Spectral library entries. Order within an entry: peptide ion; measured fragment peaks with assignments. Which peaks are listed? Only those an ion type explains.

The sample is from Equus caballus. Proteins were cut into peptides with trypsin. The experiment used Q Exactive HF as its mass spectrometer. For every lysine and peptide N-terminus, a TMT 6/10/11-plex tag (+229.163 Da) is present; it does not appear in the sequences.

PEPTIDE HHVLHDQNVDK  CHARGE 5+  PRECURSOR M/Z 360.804
110.0715 100 Imm-H
230.1698 87 cleaved tag
252.6472 19 b2^2
285.1713 6 b5^3
302.1816 11 b3^2
323.5135 13 b6^3
339.2332 21 a1
357.2008 10 prec-H2O^5
358.7249 7 b4^2
366.1763 9 internal LHD
366.1998 15 b7^3
367.2287 42 b1
376.2751 99 y1
427.2525 15 b5^2
473.2919 41 y2-H2O
484.7661 36 b6^2
491.3023 32 y2
504.2873 29 b2
548.7958 11 b7^2
603.3558 23 b3
605.8172 8 b8^2
716.4395 20 b4
Assignment confidence: confident, 99%

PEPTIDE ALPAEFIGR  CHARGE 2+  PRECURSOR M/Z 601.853
112.0871 7 Imm-R-NH3
120.0809 42 Imm-F
158.0923 11 y1-NH3
175.1187 26 y1
215.1137 6 y2-NH3
230.1697 100 cleaved tag
232.1401 6 y2
273.2115 11 a1
298.1393 14 internal PAE
301.2065 35 b1
345.2233 4 y3
386.2961 9 a2
414.2906 27 b2
445.2072 15 internal PAEF
492.2919 12 y4
558.2912 4 internal PAEFI
582.3808 9 b4
683.4297 4 a5
711.4229 26 b5
789.4239 21 y7
830.4987 4 a6
858.4897 10 b6
902.5084 7 y8
Assignment confidence: confident, 99%

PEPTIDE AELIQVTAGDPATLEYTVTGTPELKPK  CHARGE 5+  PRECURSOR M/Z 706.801
136.0757 20 Imm-Y
141.1022 8 internal PA-CO
145.0972 7 internal TA-CO
169.0971 16 internal PA
173.0921 11 internal TA
173.1284 10 internal VT-CO
183.1128 15 internal VT-H2O
187.1440 7 internal TL-CO
201.1233 13 internal VT
215.1390 8 internal TL
227.1024 5 internal PE
230.1700 45 cleaved tag
242.1497 6 internal IQ
243.1338 6 internal EL
247.1076 6 internal YT-H2O
252.1341 24 internal PAT-H2O
265.1181 6 internal YT
270.1445 17 internal PAT
345.1400 8 internal TAGD
376.2754 20 y1
383.2285 5 internal PATL
415.7967 5 y3^2
430.2498 35 b2
455.3178 4 y2-H2O
472.3403 11 y4^2
473.3283 64 y2
512.2715 8 internal PATLE
515.3389 10 a3
543.3340 100 b3
585.3865 60 y6^2
628.4227 7 a4
635.9097 9 y7^2
655.4142 7 y8-H2O^2
656.4178 73 b4
664.4210 29 y8^2
697.4443 8 internal PELK
714.9447 34 y9^2
756.4804 6 a5
764.4786 12 y10^2
784.4763 68 b5
805.9980 5 y11-H2O^2
815.0021 9 y11^2
830.5856 7 y3
883.5444 11 b6
896.5331 5 y12^2
943.6699 4 y4
1169.7672 16 y6
1227.6781 7 b10
Assignment confidence: confident, 99%

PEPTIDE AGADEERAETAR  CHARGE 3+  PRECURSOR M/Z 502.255
112.0871 23 Imm-R-NH3
158.0923 32 y1-NH3
173.0919 10 internal TA
175.1188 87 y1
229.1289 10 y2-NH3
230.1698 43 cleaved tag
246.1562 13 y2
273.2120 10 a1
301.2064 10 b1
343.6826 11 y6-NH3^2
347.2030 32 y3
352.1953 37 y6^2
358.2278 11 b2
401.2718 8 a3
407.7111 11 y7-H2O^2
416.7164 55 y7^2
429.2655 28 b3
458.2367 9 y4-H2O
472.2339 9 y8-H2O^2
476.2455 23 y4
479.7438 9 b7^2
481.2380 47 y8^2
544.2926 100 b4
547.2831 43 y5
579.7828 20 b9^2
602.7823 9 y11^2
621.3009 9 b10-H2O^2
630.3111 10 b10^2
645.3408 15 a5
673.3351 35 b5
686.3576 17 y6-NH3
802.3802 6 b6
815.4016 9 y7-NH3
1187.5273 7 y11-NH3
Assignment confidence: confident, 99%

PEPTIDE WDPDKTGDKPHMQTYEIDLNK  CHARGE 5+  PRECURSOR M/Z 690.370
110.0716 12 Imm-H
136.0757 24 Imm-Y
201.1232 20 internal ID-CO
207.1239 4 internal PH-CO
229.1182 6 internal ID
230.1700 100 cleaved tag
235.1188 8 internal PH
237.1232 6 internal TY-CO
265.1180 6 internal TY
293.1129 5 internal YE
376.2753 53 y1
416.2491 8 b1
455.3176 7 internal KP
473.2918 16 y2-NH3
490.3184 87 y2
531.2763 81 b2
550.8094 4 b5^2
577.6605 28 b9^3
603.4023 31 y3
610.0114 5 b10^3
655.6976 35 b11^3
687.3582 28 b8^2
699.3773 11 b12^3
701.4006 4 y4-NH3
718.4298 32 y4
742.0637 13 b13^3
743.3556 16 b4
775.7462 4 b14^3
830.1003 5 b15^3
831.5133 7 y5
843.4400 8 internal PDKTGD
873.1147 9 b16^3
Assignment confidence: confident, 99%

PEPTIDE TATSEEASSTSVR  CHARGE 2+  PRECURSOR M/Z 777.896
112.0871 7 Imm-R-NH3
158.0923 20 y1-NH3
159.1128 9 internal SV-CO
175.1189 100 y1
187.1077 9 internal SV
230.1699 95 cleaved tag
257.1606 17 y2-NH3
274.1871 9 y2
303.2219 28 a1
331.2172 47 b1
344.1928 12 y3-NH3
361.2187 13 y3
374.2599 15 a2
402.2547 37 b2
462.2668 10 y4
475.3080 8 a3
503.3026 28 b3
549.2995 9 y5
572.3243 8 b4-H2O
590.3354 14 b4
636.3315 10 y6
707.3674 46 y7
719.3777 44 b5
768.8898 48 prec-H2O^2
820.4243 11 a6
836.4109 32 y8
848.4207 55 b6
919.4568 32 b7
965.4521 10 y9
988.4762 10 b8-H2O
1006.4918 17 b8
1052.4857 26 y10
1075.5123 8 b9-H2O
1093.5219 11 b9
1153.5317 27 y11
1224.5692 37 y12
1263.5854 8 b11-H2O
1281.5968 10 b11
Assignment confidence: fairly confident, 90%